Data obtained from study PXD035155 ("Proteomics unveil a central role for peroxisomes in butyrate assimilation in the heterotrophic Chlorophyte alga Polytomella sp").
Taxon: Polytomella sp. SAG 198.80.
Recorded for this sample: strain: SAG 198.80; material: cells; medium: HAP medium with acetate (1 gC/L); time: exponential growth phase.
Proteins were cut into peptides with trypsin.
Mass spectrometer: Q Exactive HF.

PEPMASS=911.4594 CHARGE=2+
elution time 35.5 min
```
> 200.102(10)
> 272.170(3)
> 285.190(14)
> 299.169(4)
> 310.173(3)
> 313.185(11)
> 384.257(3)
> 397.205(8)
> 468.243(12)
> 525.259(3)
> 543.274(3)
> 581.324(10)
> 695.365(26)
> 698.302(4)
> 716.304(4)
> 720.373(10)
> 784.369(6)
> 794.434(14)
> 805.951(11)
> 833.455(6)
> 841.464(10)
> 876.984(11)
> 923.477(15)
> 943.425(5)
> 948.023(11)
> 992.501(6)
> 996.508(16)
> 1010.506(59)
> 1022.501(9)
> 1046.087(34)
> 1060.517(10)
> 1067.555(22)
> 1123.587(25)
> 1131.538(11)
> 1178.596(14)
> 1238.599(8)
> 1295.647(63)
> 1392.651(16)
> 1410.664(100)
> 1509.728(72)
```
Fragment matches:
310.173	y2
397.205	y3
468.243	y4
581.324	y5
695.365	y6
794.434	y7
923.477	y8
1010.506	y9
1123.587	y10
1295.647	y12
1410.664	y13
1509.728	y14
200.102	b3
313.185	b4
992.501	y9-H2O
1392.651	y13-H2O
285.190	a4
299.169	int NLA
Putative IDs:
#1 AGAIVN(deam)GDISEVNLASYK [0.99]
Chemical formula: C79H128N20O29
Bonds covered: 13 of 17
Protein: Peroxiredoxin (PPAR00522_LOCUS22015, A0A7S0YR55)